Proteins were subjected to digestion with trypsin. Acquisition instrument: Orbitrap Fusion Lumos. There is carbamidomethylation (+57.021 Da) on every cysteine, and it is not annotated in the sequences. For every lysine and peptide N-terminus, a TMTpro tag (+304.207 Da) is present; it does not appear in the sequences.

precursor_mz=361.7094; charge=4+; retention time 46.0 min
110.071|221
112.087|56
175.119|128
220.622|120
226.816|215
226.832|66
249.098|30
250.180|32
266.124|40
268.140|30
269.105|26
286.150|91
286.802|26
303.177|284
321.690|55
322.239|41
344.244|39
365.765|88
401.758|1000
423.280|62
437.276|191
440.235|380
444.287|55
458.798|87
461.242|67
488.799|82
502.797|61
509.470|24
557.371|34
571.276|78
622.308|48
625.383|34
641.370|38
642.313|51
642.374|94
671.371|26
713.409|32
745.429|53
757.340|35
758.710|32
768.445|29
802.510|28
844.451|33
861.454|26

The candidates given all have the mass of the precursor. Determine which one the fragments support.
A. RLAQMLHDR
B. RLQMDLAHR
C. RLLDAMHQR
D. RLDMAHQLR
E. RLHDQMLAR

RLLDAMHQR, option C. Looking at matched b and y ions, we get 1 for A, 1 for B, 12 for C, 1 for D and 1 for E.

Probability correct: 0.99
Fragment assignments:
110.071  imm. H
112.087  imm. R-NH3
175.119  y1
220.622  y3 2+
266.124  internal HQ
269.105  internal MH
286.150  y2-NH3
303.177  y2
344.244  b3 2+
401.758  b4 2+
437.276  b5 2+
440.235  y3
502.797  b6 2+
557.371  b2-NH3
571.276  y4
642.313  y5
757.340  y6
802.510  b4